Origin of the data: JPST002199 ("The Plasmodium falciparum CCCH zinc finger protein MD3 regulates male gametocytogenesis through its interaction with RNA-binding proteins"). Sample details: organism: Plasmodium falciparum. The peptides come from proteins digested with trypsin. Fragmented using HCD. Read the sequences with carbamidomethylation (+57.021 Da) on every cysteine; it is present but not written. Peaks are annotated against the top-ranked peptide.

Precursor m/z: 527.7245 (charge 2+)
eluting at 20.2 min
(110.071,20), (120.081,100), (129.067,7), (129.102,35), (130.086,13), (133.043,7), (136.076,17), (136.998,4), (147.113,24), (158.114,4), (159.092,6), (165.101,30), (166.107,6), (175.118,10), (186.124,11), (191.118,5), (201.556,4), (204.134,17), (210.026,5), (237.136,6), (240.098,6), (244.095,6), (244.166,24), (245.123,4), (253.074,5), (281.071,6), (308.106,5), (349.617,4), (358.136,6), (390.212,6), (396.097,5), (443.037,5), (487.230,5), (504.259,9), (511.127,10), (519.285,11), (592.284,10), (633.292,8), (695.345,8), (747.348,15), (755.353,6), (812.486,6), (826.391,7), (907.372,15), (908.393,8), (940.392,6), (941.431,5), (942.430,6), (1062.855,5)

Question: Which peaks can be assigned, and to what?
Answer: 120.08 imm. F | 129.10 y1-H2O | 130.09 y1-NH3 | 133.04 imm. C(cam) | 147.11 y1 | 159.09 imm. W | 186.12 y2-H2O | 204.13 y2 | 244.10 int. NE | 308.11 b2 | 358.14 int. NEN | 390.21 y3 | 487.23 y4-NH3 | 504.26 y4 | 633.29 y5 | 747.35 y6 | 907.37 y7

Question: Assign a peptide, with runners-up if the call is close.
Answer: FCNENWGK [firm]

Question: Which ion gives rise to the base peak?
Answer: The ion imm. F accounts for m/z 120.081: the immonium ion of phenylalanine.